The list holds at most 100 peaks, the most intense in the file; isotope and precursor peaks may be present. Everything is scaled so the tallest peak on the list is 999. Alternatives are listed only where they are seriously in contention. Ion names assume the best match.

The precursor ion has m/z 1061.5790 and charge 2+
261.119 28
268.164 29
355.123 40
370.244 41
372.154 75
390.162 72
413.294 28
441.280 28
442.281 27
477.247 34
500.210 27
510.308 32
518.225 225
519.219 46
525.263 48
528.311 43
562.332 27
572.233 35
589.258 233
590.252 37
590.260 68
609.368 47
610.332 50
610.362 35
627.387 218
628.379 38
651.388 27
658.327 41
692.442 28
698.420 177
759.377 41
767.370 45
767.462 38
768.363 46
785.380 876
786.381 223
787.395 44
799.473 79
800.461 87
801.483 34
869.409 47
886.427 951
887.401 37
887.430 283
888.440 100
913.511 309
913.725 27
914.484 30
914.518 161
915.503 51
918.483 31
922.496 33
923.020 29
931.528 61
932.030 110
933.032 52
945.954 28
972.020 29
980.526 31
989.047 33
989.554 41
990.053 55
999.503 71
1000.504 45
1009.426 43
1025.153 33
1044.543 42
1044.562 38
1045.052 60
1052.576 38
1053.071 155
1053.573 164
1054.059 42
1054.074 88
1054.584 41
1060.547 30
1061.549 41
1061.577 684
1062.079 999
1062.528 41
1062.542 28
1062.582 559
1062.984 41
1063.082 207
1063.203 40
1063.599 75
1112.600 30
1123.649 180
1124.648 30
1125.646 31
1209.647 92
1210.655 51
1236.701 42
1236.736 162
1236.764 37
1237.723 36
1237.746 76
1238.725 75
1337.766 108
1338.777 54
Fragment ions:
ion	m/z
y2	261.12
internal-PVA	268.16
b3	370.24
y3-H2O	372.15
y3	390.16
b4	441.28
y4-H2O	500.21
b5-H2O	510.31
y4	518.23
internal-PVAQE	525.26
b5	528.31
b11^2	562.33
y5-NH3	572.23
y5	589.26
y5+i	590.26
b6-H2O	609.37
b6-NH3	610.36
b6	627.39
b7	698.42
y7-H2O	767.37
b15^2	767.46
y7-NH3	768.36
y7	785.38
y7+i	786.38
b8	799.47
y8-NH3	869.41
y8	886.43
y8+i	887.43
y8+2i	888.44
b9	913.51
b9+i	914.52
b18-NH3^2	923.02
b18^2	931.53
b18^2+i	932.03
y9	999.50
y9+i	1000.50
precursor-H2O^2	1052.58
precursor-NH3^2	1053.07
precursor-NH3^2+i	1053.57
precursor-NH3^2+2i	1054.07
precursor-NH3^2+3i	1054.58
precursor^2	1061.58
precursor^2+i	1062.08
precursor^2+2i	1062.58
precursor^2+3i	1063.08
y10	1112.60
b11	1123.65
b11+i	1124.65
b11+2i	1125.65
y11	1209.65
y11+i	1210.66
b12	1236.74
b12+i	1237.75
b13	1337.77
b13+i	1338.78
Rank 1: KIQASVATNPIITPVAQENQ [confident, 99%]
Matched intensity: 83%
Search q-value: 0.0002
Organism: Mus musculus
Precursor neutral mass: 2121.143 Da
Order taken from the database: K1-Q3, P14-V15, N19-Q20

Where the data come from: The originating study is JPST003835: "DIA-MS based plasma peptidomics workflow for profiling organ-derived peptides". organism=Mus musculus. The experiment did not involve protease digestion of the sample. These spectra were measured on timsTOF HT.